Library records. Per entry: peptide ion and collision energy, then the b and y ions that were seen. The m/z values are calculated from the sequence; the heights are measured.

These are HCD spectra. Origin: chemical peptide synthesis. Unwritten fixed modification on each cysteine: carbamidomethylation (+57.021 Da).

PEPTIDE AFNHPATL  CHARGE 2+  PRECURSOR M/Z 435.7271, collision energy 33
moz:132.102 | height:100 | annotation:y1; moz:219.113 | height:19 | annotation:b2; moz:233.150 | height:51 | annotation:y2; moz:333.156 | height:4 | annotation:b3; moz:401.239 | height:50 | annotation:y4; moz:470.215 | height:63 | annotation:b4; moz:538.298 | height:8 | annotation:y5; moz:567.267 | height:24 | annotation:b5
moz:638.305 | height:50 | annotation:b6; moz:652.341 | height:31 | annotation:y6; moz:739.352 | height:21 | annotation:b7; moz:799.410 | height:12 | annotation:y7

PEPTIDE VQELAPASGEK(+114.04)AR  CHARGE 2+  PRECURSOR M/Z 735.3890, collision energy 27
moz:175.119 | height:2 | annotation:y1; moz:228.134 | height:15 | annotation:b2; moz:357.177 | height:16 | annotation:b3; moz:465.244 | height:6 | annotation:y8(2+); moz:470.261 | height:7 | annotation:b4; moz:500.762 | height:2 | annotation:y9(2+); moz:541.298 | height:12 | annotation:b5; moz:621.826 | height:2 | annotation:y11(2+)
moz:674.358 | height:3 | annotation:y5; moz:761.390 | height:4 | annotation:y6; moz:832.427 | height:2 | annotation:y7; moz:929.480 | height:100 | annotation:y8; moz:1000.517 | height:25 | annotation:y9; moz:1113.601 | height:9 | annotation:y10; moz:1242.644 | height:15 | annotation:y11

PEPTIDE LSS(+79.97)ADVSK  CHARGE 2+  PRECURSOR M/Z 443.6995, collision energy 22
moz:147.113 | height:10 | annotation:y1; moz:201.123 | height:48 | annotation:b2; moz:234.145 | height:20 | annotation:y2; moz:333.213 | height:18 | annotation:y3; moz:368.122 | height:6 | annotation:b3; moz:387.157 | height:17 | annotation:y7(2+); moz:448.240 | height:10 | annotation:y4; moz:519.277 | height:16 | annotation:y5
moz:554.186 | height:10 | annotation:b5; moz:653.254 | height:2 | annotation:b6; moz:686.276 | height:75 | annotation:y6; moz:740.286 | height:2 | annotation:b7; moz:773.308 | height:100 | annotation:y7

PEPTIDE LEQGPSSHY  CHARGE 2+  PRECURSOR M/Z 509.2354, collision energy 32
moz:182.081 | height:10 | annotation:y1; moz:243.134 | height:52 | annotation:b2; moz:295.632 | height:22 | annotation:y5(2+); moz:319.140 | height:52 | annotation:y2; moz:324.143 | height:6 | annotation:y6(2+); moz:371.193 | height:6 | annotation:b3; moz:388.172 | height:8 | annotation:y7(2+); moz:406.172 | height:28 | annotation:y3
moz:493.204 | height:23 | annotation:y4; moz:590.257 | height:52 | annotation:y5; moz:647.278 | height:100 | annotation:y6; moz:775.337 | height:21 | annotation:y7; moz:904.380 | height:21 | annotation:y8

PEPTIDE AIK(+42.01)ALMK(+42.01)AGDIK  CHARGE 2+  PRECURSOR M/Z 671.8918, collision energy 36
moz:147.113 | height:19 | annotation:y1; moz:185.128 | height:21 | annotation:b2; moz:260.197 | height:38 | annotation:y2; moz:355.234 | height:100 | annotation:b3; moz:375.224 | height:7 | annotation:y3; moz:426.271 | height:24 | annotation:b4; moz:432.245 | height:29 | annotation:y4; moz:503.282 | height:49 | annotation:y5
moz:539.355 | height:4 | annotation:b5; moz:579.831 | height:4 | annotation:y10(2+); moz:670.396 | height:2 | annotation:b6; moz:673.388 | height:39 | annotation:y6; moz:804.428 | height:52 | annotation:y7; moz:840.501 | height:1 | annotation:b7; moz:917.512 | height:54 | annotation:y8; moz:988.550 | height:66 | annotation:y9
moz:1158.655 | height:22 | annotation:y10

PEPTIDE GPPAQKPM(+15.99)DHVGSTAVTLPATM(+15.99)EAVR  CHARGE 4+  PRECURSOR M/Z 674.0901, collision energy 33
moz:155.081 | height:15 | annotation:b2; moz:175.119 | height:10 | annotation:y1; moz:252.134 | height:8 | annotation:b3; moz:274.187 | height:3 | annotation:y2; moz:323.171 | height:5 | annotation:b4; moz:345.224 | height:6 | annotation:y3; moz:361.679 | height:3 | annotation:y6(2+); moz:445.724 | height:75 | annotation:y8(2+)
moz:451.230 | height:11 | annotation:b5; moz:473.894 | height:1 | annotation:b14(3+); moz:474.267 | height:7 | annotation:y4; moz:502.266 | height:4 | annotation:y9(2+); moz:538.253 | height:3 | annotation:b10(2+); moz:564.279 | height:4 | annotation:b17(3+); moz:579.325 | height:7 | annotation:b6; moz:587.787 | height:5 | annotation:b11(2+)
moz:616.298 | height:4 | annotation:b12(2+); moz:621.302 | height:6 | annotation:y5; moz:624.316 | height:3 | annotation:y18(3+); moz:659.814 | height:8 | annotation:b13(2+); moz:710.338 | height:10 | annotation:b14(2+); moz:722.350 | height:22 | annotation:y6; moz:745.856 | height:47 | annotation:b15(2+); moz:793.387 | height:18 | annotation:y7
moz:795.391 | height:31 | annotation:b16(2+); moz:823.413 | height:3 | annotation:b8; moz:845.914 | height:23 | annotation:b17(2+); moz:890.440 | height:100 | annotation:y8; moz:902.457 | height:8 | annotation:b18(2+); moz:938.440 | height:1 | annotation:b9; moz:1003.524 | height:2 | annotation:y9; moz:1075.499 | height:2 | annotation:b10
moz:1104.572 | height:2 | annotation:y10; moz:1174.567 | height:3 | annotation:b11; moz:1318.621 | height:1 | annotation:b13; moz:1519.778 | height:2 | annotation:y15

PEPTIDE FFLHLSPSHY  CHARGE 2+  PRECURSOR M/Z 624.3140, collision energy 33
moz:182.081 | height:15 | annotation:y1; moz:295.144 | height:66 | annotation:b2; moz:319.140 | height:65 | annotation:y2; moz:406.172 | height:15 | annotation:y3; moz:408.228 | height:7 | annotation:b3; moz:420.704 | height:86 | annotation:y7(2+); moz:421.732 | height:2 | annotation:b7(2+); moz:477.246 | height:36 | annotation:y8(2+)
moz:503.225 | height:71 | annotation:y4; moz:533.777 | height:11 | annotation:b9(2+); moz:545.287 | height:43 | annotation:b4; moz:550.780 | height:18 | annotation:y9(2+); moz:590.257 | height:100 | annotation:y5; moz:658.371 | height:38 | annotation:b5; moz:703.341 | height:72 | annotation:y6; moz:745.403 | height:35 | annotation:b6
moz:840.400 | height:61 | annotation:y7; moz:842.456 | height:2 | annotation:b7; moz:929.488 | height:29 | annotation:b8; moz:953.484 | height:29 | annotation:y8; moz:1066.547 | height:3 | annotation:b9; moz:1100.552 | height:2 | annotation:y9

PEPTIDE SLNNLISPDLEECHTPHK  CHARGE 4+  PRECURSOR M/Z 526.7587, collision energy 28
moz:147.113 | height:3 | annotation:y1; moz:201.123 | height:14 | annotation:b2; moz:284.172 | height:4 | annotation:y2; moz:315.166 | height:3 | annotation:b3; moz:381.224 | height:16 | annotation:y3; moz:384.182 | height:4 | annotation:y9(3+); moz:390.185 | height:2 | annotation:y6(2+); moz:429.209 | height:28 | annotation:b4
moz:454.706 | height:1 | annotation:y7(2+); moz:454.875 | height:39 | annotation:y11(3+); moz:482.272 | height:6 | annotation:y4; moz:483.886 | height:16 | annotation:y12(3+); moz:519.227 | height:5 | annotation:y8(2+); moz:542.293 | height:68 | annotation:b5; moz:575.769 | height:17 | annotation:y9(2+); moz:619.331 | height:3 | annotation:y5
moz:633.283 | height:20 | annotation:y10(2+); moz:655.377 | height:7 | annotation:b6; moz:681.809 | height:89 | annotation:y11(2+); moz:725.325 | height:100 | annotation:y12(2+); moz:742.409 | height:2 | annotation:b7; moz:779.362 | height:5 | annotation:y6; moz:781.867 | height:12 | annotation:y13(2+); moz:838.409 | height:1 | annotation:y14(2+)
moz:908.404 | height:6 | annotation:y7; moz:1037.447 | height:5 | annotation:y8; moz:1150.531 | height:2 | annotation:y9; moz:1265.558 | height:2 | annotation:y10

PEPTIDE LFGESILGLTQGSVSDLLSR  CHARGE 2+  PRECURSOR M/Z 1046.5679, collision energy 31
moz:175.119 | height:8 | annotation:y1; moz:261.160 | height:14 | annotation:b2; moz:262.151 | height:13 | annotation:y2; moz:318.181 | height:10 | annotation:b3; moz:375.235 | height:9 | annotation:y3; moz:447.224 | height:10 | annotation:b4; moz:488.319 | height:29 | annotation:y4; moz:534.256 | height:12 | annotation:b5
moz:603.346 | height:8 | annotation:y5; moz:647.340 | height:11 | annotation:b6; moz:690.378 | height:20 | annotation:y6; moz:760.424 | height:4 | annotation:b7; moz:789.446 | height:10 | annotation:y7; moz:817.445 | height:6 | annotation:b8; moz:876.479 | height:11 | annotation:y8; moz:930.529 | height:1 | annotation:b9
moz:933.500 | height:50 | annotation:y9; moz:1061.559 | height:28 | annotation:y10; moz:1162.606 | height:68 | annotation:y11; moz:1275.690 | height:22 | annotation:y12; moz:1332.712 | height:100 | annotation:y13; moz:1445.796 | height:49 | annotation:y14; moz:1558.880 | height:6 | annotation:y15; moz:1645.912 | height:6 | annotation:y16

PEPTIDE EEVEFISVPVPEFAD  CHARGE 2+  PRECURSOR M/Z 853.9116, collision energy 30
moz:134.045 | height:1 | annotation:y1; moz:205.082 | height:6 | annotation:y2; moz:259.092 | height:7 | annotation:b2; moz:352.150 | height:13 | annotation:y3; moz:358.161 | height:10 | annotation:b3; moz:481.193 | height:2 | annotation:y4; moz:487.203 | height:10 | annotation:b4; moz:578.246 | height:100 | annotation:y5
moz:634.272 | height:11 | annotation:b5; moz:677.314 | height:2 | annotation:y6; moz:747.356 | height:6 | annotation:b6; moz:774.367 | height:34 | annotation:y7; moz:834.388 | height:4 | annotation:b7; moz:873.435 | height:5 | annotation:y8; moz:933.456 | height:3 | annotation:b8; moz:960.467 | height:2 | annotation:y9

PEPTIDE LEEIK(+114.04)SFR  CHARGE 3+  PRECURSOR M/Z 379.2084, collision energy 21
moz:175.119 | height:7 | annotation:y1; moz:205.113 | height:1 | annotation:y3(2+); moz:243.134 | height:52 | annotation:b2; moz:322.187 | height:16 | annotation:y2; moz:326.182 | height:32 | annotation:y4(2+); moz:364.203 | height:6 | annotation:b5(2+); moz:372.177 | height:29 | annotation:b3; moz:382.724 | height:25 | annotation:y5(2+)
moz:409.219 | height:100 | annotation:y3; moz:447.246 | height:15 | annotation:y6(2+); moz:485.261 | height:15 | annotation:b4; moz:651.357 | height:21 | annotation:y4; moz:764.441 | height:5 | annotation:y5

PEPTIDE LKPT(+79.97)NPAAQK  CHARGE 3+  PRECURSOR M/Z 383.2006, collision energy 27
moz:147.113 | height:24 | annotation:y1; moz:209.126 | height:2 | annotation:y4(2+); moz:242.186 | height:14 | annotation:b2; moz:257.653 | height:100 | annotation:y5(2+); moz:275.171 | height:11 | annotation:y2; moz:346.208 | height:64 | annotation:y3; moz:417.246 | height:53 | annotation:y4; moz:453.708 | height:21 | annotation:y8(2+)
moz:514.298 | height:82 | annotation:y5; moz:517.755 | height:31 | annotation:y9(2+); moz:628.341 | height:10 | annotation:y6; moz:634.296 | height:28 | annotation:b5